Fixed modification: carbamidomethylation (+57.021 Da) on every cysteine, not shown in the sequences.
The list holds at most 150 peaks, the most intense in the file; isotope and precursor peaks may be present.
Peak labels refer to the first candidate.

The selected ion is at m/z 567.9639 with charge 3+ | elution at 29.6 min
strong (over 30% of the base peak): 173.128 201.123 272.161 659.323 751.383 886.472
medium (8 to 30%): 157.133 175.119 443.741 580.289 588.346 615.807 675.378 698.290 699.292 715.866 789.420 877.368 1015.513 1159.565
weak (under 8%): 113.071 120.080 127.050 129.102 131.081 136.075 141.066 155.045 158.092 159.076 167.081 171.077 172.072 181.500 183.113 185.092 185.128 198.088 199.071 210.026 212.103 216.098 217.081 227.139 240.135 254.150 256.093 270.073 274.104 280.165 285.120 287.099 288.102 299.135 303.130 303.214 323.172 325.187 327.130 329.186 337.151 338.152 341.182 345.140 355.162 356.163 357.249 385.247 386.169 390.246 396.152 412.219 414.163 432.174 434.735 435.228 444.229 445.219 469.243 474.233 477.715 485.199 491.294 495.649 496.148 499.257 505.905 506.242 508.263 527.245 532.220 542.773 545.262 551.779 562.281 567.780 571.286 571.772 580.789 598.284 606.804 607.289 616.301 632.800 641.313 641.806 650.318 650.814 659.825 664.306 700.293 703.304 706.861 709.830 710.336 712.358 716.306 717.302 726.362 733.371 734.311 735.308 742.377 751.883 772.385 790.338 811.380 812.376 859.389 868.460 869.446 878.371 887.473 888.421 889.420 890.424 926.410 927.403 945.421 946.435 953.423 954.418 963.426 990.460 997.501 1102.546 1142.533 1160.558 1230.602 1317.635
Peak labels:
- 131.081: int(SA-CO)
- 141.066: int(SA-H2O)
- 157.133: int(LA-CO)
- 158.092: y1-NH3
- 159.076: int(SA)
- 167.081: int(SP-H2O)
- 173.128: a2
- 175.119: y1
- 183.113: b2-H2O
- 185.092: int(SP)
- 185.128: int(LA)
- 198.088: int(SAG-H2O)
- 199.071: int(SE-H2O)
- 201.123: b2
- 212.103: int(PN)
- 216.098: int(SAG)
- 217.081: int(SE)
- 254.150: b3-H2O
- 256.093: int(GSE-H2O)
- 272.161: b3
- 274.104: int(GSE)
- 299.135: int(PNS)
- 303.130: int(SAGS)
- 303.214: y2
- 329.186: y6-H2O²⁺
- 345.140: int(AGSE)
- 357.249: a4
- 385.247: b4
- 390.246: y3
- 434.735: y8-H2O²⁺
- 435.228: y8-NH3²⁺
- 443.741: y8²⁺
- 491.294: y4
- 499.257: y9-H2O²⁺
- 508.263: y9²⁺
- 542.773: y10-H2O²⁺
- 551.779: y10²⁺
- 571.286: y11-H2O²⁺
- 571.772: y11-NH3²⁺
- 580.289: y11²⁺
- 580.789: y11²⁺ iso1
- 588.346: y5
- 606.804: y12-H2O²⁺
- 607.289: y12-NH3²⁺
- 615.807: y12²⁺
- 650.318: y13-H2O²⁺
- 659.323: y13²⁺
- 659.825: y13²⁺ iso1
- 675.378: y6
- 706.861: y14-H2O²⁺
- 715.866: y14²⁺
- 742.377: y15-H2O²⁺
- 751.383: y15²⁺
- 751.883: y15²⁺ iso1
- 789.420: y7
- 868.460: y8-H2O
- 869.446: y8-NH3
- 886.472: y8
- 887.473: y8 iso1
- 997.501: y9-H2O
- 1015.513: y9
- 1102.546: y10
- 1142.533: y11-NH3
- 1159.565: y11
- 1230.602: y12
- 1317.635: y13
Peptide call: SLALSAGSEPNSPTSKR
Confidence: confident, 99%
Mods: none
Calculated monoisotopic mass: 1700.8693 Da
Precursor error: +0.3 ppm
Intensity explained: 77%
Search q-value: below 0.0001

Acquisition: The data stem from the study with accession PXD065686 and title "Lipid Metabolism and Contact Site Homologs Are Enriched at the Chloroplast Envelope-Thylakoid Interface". The sample analysed here came from Lathyrus oleraceus. Sample details: material: chloroplast membrane fraction; extract: sucrose gradient membrane fraction, in-gel tryptic digest. Proteins were digested with trypsin. Measurements were performed with Orbitrap Eclipse as the instrument.